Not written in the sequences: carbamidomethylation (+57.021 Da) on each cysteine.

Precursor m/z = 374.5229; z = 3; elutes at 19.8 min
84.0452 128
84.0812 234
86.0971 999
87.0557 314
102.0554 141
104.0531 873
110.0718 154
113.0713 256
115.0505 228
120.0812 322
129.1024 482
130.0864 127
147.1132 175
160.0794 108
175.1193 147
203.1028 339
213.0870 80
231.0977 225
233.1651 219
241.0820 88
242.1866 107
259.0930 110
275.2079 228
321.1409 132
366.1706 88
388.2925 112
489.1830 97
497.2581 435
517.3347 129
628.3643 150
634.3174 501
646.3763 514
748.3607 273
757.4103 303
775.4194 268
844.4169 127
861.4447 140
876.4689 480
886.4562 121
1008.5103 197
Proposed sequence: GGMTEEEIKK
Certainty: 0.99
Chemical formula: C46H80N12O18S | Monoisotopic mass: 1120.5434 Da | Precursor error: +3.1 ppm | Intensity explained: 68% | Cleavages seen: 8 of 9
Peak labels: Imm-L/I at 86.0971, Imm-M at 104.0531, y5 at 646.3763, y1-H2O at 129.1024, y7 at 876.4689, int. TE-CO at 203.1028, a2 at 87.0557, y6-H2O at 757.4103, y6 at 775.4194, Imm-K-NH3 at 84.0812, y2 at 275.2079, b2 at 115.0505, int. TE at 231.0977, y1 at 147.1132, y5-H2O at 628.3643, Imm-E at 102.0554, y4 at 517.3347, Imm-E-H2O at 84.0452, y1-NH3 at 130.0864, y3 at 388.2925, int. EE at 259.0930, int. IK at 242.1866, int. TEEE at 489.1830, int. EE-H2O at 241.0820, int. TE-H2O at 213.0870

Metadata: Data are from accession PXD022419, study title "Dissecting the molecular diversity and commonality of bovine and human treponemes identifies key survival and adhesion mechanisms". Sample details: organism: Treponema phagedenis; material: cell pellet. Enzyme used for proteolysis: trypsin. The instrument in this experiment was Q Exactive.